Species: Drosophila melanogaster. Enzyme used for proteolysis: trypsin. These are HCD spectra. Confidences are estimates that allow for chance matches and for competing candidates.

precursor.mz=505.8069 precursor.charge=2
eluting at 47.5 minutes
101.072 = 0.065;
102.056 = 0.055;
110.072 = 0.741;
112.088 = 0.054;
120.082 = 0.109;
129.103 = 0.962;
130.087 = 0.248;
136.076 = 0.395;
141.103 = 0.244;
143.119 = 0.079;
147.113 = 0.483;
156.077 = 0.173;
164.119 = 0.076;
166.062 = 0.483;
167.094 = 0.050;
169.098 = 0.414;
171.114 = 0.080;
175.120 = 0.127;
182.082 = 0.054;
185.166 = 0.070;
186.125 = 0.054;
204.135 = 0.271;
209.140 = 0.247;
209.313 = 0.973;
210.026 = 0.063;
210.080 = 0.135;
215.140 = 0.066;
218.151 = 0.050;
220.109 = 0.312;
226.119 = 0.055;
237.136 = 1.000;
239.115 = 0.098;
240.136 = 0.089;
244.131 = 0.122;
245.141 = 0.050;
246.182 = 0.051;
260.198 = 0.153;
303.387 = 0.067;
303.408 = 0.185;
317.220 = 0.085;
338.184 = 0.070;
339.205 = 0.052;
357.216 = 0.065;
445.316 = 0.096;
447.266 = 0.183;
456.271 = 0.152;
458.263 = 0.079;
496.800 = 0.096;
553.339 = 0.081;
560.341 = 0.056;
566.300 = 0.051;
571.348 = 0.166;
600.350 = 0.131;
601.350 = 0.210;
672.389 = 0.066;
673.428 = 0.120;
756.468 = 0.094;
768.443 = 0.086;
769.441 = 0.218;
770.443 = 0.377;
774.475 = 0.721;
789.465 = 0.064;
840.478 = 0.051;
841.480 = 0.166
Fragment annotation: 147.113 (y_1), 204.135 (y_2), 317.220 (y_3), 445.316 (y_4), 560.341 (y_5), 673.428 (y_6), 774.475 (y_7), 456.271 (y_8²⁺), 237.136 (b_2), 338.184 (b_3), 566.300 (b_5), 129.103 (y_1-H2O), 130.087 (y_1-NH3), 186.125 (y_2-H2O), 756.468 (y_7-H2O), 447.266 (y_8-H2O²⁺), 789.465 (b_7-H2O), 209.140 (a_2), 496.800 (p-H2O²⁺), 357.216 (internal LDK), 458.263 (internal TLDK), 110.072 (H immonium)
Hits: {"VHTLDKIGK": "99%"}
PTMs: none | Formula: C45H79N13O13 | Theoretical neutral mass: 1009.5920 Da | Error: +7.1 ppm | Explained intensity: 47% | Bonds covered: 8 of 8 | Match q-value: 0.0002 | Precursor neutral mass: 1009.599 Da | Residues whose order the peaks leave open: none